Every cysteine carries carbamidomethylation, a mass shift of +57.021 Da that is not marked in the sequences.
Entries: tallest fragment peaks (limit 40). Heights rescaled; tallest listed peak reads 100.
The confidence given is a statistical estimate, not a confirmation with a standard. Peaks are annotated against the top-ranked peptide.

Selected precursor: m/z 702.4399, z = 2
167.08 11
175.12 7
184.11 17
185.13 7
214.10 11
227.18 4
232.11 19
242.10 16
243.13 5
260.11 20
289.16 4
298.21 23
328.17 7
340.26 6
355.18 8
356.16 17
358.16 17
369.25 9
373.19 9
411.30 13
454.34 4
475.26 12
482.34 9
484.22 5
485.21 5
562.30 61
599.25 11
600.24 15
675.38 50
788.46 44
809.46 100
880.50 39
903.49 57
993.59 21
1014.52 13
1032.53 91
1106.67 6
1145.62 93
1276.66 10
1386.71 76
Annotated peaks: {"y1": 175.12, "y9": 809.46, "y10": 880.50, "y11": 993.59, "y12": 1106.67, "b2": 185.13, "b3": 298.21, "b4": 411.30}
Top candidate: ALLLLAPGAPAVAAR
ID confidence: 0.90
Molecular formula: C65H114N18O16 | Precursor error: -0.5 ppm | Explained intensity: 23% | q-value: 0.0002 | Source protein: Ribosome biogenesis protein BOP1 homolog (LOC113506586, A0A7E5WWI9) | Protein positions: 556-570 | Protein's organism: Trichoplusia ni

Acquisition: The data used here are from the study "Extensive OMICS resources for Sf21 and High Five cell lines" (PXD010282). Species in the dataset: Spodoptera frugiperda and Trichoplusia ni. The sample: strain: High Five; material: cells; extract: tryptic peptides, high pH reversed-phase prefractionated; method: MaxQuant Andromeda peak list, HCD FTMS. Protease for the digest: trypsin. Note that fragments of known charge are reported as if singly charged.